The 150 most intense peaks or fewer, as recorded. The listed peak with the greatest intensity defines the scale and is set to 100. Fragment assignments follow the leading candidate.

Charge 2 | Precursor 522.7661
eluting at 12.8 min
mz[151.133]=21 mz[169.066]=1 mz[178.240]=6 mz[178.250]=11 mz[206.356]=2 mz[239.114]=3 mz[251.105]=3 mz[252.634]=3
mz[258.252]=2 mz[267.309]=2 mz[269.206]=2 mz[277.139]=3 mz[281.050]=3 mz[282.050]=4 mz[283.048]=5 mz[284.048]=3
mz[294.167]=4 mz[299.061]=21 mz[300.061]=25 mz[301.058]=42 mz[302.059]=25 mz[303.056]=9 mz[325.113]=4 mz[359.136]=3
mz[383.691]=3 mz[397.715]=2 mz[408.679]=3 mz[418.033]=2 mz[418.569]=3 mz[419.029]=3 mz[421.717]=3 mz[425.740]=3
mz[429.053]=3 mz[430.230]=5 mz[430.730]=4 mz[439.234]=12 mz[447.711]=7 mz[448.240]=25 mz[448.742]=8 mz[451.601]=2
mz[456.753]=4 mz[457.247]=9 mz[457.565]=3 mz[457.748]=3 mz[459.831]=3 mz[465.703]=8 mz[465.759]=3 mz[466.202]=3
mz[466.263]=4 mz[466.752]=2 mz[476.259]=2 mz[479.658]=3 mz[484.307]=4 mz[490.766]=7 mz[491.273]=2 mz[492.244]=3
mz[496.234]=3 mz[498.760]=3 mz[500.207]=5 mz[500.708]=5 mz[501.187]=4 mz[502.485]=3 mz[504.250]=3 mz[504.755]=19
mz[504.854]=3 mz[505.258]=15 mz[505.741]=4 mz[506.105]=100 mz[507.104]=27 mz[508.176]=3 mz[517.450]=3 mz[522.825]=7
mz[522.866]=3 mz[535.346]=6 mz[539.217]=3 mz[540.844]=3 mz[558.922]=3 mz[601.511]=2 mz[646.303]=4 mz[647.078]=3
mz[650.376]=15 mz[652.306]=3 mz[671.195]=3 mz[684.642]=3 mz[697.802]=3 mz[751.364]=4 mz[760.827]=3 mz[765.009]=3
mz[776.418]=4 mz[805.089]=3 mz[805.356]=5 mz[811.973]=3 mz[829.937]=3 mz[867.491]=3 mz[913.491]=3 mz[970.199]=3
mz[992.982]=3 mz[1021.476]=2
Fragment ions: 448.24 b8^2, 650.38 b5, 439.23 b8-H2O^2, 448.74 b8^2 isotope, 535.35 b4, 751.36 y7, 294.17 b2, 776.42 b7-H2O, 251.11 y2, 277.14 b2-NH3, 397.72 b7^2
Proposed peptides:
- HRLKDGSTM [90%]
Mods: none | Monoisotopic mass: 1043.5182 Da | Precursor mass error: -0.5 ppm | Share of listed intensity explained: 13% | Cleavages seen: 5 of 8 | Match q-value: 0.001

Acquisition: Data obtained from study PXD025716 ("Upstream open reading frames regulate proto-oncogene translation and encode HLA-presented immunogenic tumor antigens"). Taxon: Homo sapiens. Immunopeptidome study searching for HLA class I ligands derived from upstream open reading frames (uORFs) in malignant and benign tissues to find tumor-associated antigens. This deposit holds only benign CD34-enriched hematopoietic progenitor cells from five donors, each measured in 3 to 5 technical replicate injections. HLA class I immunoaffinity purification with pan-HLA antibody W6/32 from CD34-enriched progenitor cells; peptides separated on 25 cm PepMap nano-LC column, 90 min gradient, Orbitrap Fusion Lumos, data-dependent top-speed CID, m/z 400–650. Sample conditions: material: CD34-enriched hematopoietic progenitor cells from mobilized blood; clinical group: benign (no hematological malignancy); extract: HLA class I peptides (W6/32 immunoaffinity); method: nano-LC-MS/MS, Orbitrap Fusion Lumos, CID, positive. Proteolytic digestion was not part of the sample preparation. For these spectra the fragmentation method was CID.